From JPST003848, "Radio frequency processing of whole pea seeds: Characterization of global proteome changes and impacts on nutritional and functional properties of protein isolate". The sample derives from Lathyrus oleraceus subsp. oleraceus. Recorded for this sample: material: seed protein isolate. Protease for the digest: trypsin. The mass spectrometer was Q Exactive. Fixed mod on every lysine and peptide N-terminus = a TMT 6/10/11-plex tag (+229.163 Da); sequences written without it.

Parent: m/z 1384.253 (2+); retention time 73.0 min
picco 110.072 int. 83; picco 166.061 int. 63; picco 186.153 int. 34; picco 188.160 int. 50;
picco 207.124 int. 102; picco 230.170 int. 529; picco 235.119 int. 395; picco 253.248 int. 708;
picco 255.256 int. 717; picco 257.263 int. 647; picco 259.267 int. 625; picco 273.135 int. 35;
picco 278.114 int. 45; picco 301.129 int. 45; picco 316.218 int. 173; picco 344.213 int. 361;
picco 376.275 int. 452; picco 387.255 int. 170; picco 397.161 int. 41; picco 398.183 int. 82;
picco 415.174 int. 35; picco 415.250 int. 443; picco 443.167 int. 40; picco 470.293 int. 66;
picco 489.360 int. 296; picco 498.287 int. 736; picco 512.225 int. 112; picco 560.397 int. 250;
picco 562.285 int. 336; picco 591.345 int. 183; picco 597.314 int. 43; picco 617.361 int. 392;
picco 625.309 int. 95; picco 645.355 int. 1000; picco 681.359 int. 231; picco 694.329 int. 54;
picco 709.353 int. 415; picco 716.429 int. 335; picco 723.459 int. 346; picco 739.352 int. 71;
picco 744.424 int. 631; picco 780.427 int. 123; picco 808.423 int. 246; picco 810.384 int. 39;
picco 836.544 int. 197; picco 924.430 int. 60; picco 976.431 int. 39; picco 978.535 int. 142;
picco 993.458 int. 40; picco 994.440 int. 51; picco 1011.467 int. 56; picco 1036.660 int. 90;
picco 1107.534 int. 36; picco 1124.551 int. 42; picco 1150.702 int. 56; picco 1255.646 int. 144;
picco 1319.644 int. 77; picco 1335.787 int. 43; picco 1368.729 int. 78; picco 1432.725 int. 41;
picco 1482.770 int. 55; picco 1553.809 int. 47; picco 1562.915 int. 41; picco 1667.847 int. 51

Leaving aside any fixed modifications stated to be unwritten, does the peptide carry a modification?
Yes - oxidation on M3.

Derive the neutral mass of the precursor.
Mass (neutral) 2766.491 Da, computed as (m/z − 1.00728) × 2.

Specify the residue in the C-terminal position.
It is lysine (K).

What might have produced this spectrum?
NAM[+15.9949]FVPHYNLNANSIIYALK [almost certain, 99%]

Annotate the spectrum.
110.072: imm H; 230.170: tag ion; 316.218: a1; 344.213: b1; 376.275: y1; 387.255: a2; 398.183: internal-PHY; 415.174: internal-HYN; 415.250: b2; 489.360: y2; 498.287: b3-CH4SO; 512.225: internal-PHYN; 560.397: y3; 562.285: b3; 625.309: internal-PHYNL; 645.355: b4-CH4SO; 681.359: a4; 709.353: b4; 716.429: y11-NH3++; 723.459: y4; 739.352: internal-PHYNLN; 744.424: b5-CH4SO; 780.427: a5; 808.423: b5; 836.544: y5; 978.535: b7-CH4SO; 1036.660: y7; 1150.702: y8; 1255.646: b9-CH4SO; 1319.644: b9; 1335.787: y10; 1368.729: b10-CH4SO; 1432.725: b10; 1482.770: b11-CH4SO; 1553.809: b12-CH4SO; 1562.915: y12; 1667.847: b13-CH4SO

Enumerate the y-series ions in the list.
y1, y2, y3, y4, y5, y7, y8, y10 and y12.

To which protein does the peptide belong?
Legumin A2 (LEGA2, P15838, Pisum sativum), residues 392 to 411; the same sequence is also encoded elsewhere (other genes: 4).

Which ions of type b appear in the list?
b1, b2, b3, b4, b5, b9 and b10.

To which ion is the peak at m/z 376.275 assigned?
m/z 376.275 is assigned as y1, that is, the last residue (K), charge 1+.